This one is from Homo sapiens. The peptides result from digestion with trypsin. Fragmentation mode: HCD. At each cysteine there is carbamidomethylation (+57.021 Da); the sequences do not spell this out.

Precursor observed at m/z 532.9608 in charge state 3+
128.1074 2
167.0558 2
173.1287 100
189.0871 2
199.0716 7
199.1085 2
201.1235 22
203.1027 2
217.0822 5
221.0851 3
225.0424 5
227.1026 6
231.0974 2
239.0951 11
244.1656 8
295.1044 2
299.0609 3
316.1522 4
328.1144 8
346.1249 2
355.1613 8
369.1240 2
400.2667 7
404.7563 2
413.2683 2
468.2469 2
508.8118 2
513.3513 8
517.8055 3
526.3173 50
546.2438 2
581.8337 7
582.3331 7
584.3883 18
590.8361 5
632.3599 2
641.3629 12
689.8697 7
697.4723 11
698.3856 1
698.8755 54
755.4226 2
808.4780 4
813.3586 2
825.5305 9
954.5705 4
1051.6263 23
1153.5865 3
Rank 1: SLDTQ(+0.98)PEQLALRPK (0.99)
Modifications: deamidation on Q5
Calculated mass: 1595.8519 Da
Error: +5.4 ppm
Explained intensity: 91%
From protein: Apoptosis-inducing factor 3 (AIFM3, Q96NN9)
Position in protein: 241-254
Order not shown by the fragments: P13-K14
Ion assignments:
244.17,y2
400.27,y3
513.35,y4
584.39,y5
697.47,y6
825.53,y7
413.27,y7^2
954.57,y8
1051.63,y9
526.32,y9^2
590.84,y10^2
641.36,y11^2
698.88,y12^2
755.42,y13^2
201.12,b2
316.15,b3
546.24,b5
404.76,y7-NH3^2
517.81,y9-NH3^2
581.83,y10-H2O^2
632.36,y11-H2O^2
689.87,y12-H2O^2
173.13,a2
189.09,int DT-CO
199.07,int DT-H2O
199.11,int Q(+0.98)P-CO
203.10,int TQ(+0.98)-CO
217.08,int DT
227.10,int Q(+0.98)P
231.10,int TQ(+0.98)
328.11,int DTQ(+0.98)-H2O
346.12,int DTQ(+0.98)
355.16,int PEQ
468.25,int PEQL
582.33,y10-H2O^2 M+1